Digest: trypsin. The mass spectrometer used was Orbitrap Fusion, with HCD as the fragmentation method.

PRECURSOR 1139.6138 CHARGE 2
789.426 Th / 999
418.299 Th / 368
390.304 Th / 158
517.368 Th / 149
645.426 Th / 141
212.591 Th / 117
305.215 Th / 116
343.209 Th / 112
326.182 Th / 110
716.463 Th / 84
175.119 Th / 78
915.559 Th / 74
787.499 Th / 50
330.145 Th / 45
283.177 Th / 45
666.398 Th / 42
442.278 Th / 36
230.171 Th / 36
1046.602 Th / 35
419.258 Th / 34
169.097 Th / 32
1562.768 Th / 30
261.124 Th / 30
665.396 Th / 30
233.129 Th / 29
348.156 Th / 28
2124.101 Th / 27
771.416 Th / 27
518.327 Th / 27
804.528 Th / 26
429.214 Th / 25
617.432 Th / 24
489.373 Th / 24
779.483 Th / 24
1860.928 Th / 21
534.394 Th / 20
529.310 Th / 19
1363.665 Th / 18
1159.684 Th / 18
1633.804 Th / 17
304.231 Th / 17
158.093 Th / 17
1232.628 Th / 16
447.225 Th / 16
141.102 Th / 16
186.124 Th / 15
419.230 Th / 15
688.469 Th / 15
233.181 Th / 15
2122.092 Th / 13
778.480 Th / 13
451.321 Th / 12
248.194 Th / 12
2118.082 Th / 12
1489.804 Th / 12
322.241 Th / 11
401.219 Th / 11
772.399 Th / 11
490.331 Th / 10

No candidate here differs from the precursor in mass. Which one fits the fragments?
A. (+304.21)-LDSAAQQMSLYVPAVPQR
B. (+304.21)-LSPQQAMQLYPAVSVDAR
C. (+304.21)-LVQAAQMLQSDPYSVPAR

The answer is (+304.21)-LVQAAQMLQSDPYSVPAR, option C. Number of matched b and y ions: 3 for A, 3 for B and 19 for C.

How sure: very high
Ion assignments: 141.102 = int. PA-CO | 158.093 = y1-NH3 | 169.097 = int. PA | 175.119 = y1 | 233.129 = int. PY-CO | 261.124 = int. PY | 305.215 = whole tag | 326.182 = y3-NH3 | 330.145 = int. PYS-H2O | 343.209 = y3 | 348.156 = int. PYS | 390.304 = a1 | 418.299 = b1 | 442.278 = y4 | 447.225 = int. PYSV | 489.373 = a2 | 517.368 = b2 | 529.310 = y5 | 617.432 = a3 | 645.426 = b3 | 688.469 = a4 | 716.463 = b4 | 771.416 = y7-H2O | 772.399 = y7-NH3 | 787.499 = b5 | 789.426 = y7 | 915.559 = b6 | 1046.602 = b7 | 1159.684 = b8 | 1232.628 = y11 | 1363.665 = y12 | 1489.804 = b11 | 1562.768 = y14 | 1633.804 = y15 | 1860.928 = y17